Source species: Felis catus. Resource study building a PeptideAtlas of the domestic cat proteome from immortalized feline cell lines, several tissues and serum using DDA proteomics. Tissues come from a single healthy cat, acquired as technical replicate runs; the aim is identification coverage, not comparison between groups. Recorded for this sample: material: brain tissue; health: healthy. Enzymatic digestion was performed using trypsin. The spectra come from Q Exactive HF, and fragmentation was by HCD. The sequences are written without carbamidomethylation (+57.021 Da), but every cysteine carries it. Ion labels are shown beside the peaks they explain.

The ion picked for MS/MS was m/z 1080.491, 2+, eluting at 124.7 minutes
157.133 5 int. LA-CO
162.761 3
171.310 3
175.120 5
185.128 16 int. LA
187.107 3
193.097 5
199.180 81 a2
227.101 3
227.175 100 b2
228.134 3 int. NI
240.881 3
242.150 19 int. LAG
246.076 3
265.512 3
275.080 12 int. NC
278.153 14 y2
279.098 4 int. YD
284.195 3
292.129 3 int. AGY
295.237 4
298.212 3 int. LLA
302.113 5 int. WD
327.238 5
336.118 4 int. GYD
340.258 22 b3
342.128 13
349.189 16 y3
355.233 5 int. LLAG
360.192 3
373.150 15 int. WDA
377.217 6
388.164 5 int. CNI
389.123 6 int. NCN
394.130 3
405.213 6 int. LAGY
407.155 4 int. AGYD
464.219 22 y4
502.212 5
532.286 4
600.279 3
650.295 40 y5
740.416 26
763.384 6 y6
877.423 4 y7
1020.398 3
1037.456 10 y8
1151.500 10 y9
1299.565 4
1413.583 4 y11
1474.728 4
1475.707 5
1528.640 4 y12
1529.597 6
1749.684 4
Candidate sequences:
1) LLLAGYDDFNCNIWDAMK picked at isotope +1 | 0.15
2) LLLAGYDDFN(deam)CNIWDAMK | 0.10
3) something unlisted | 0.75
Neutral mass: 2158.967 Da (M+1 peak)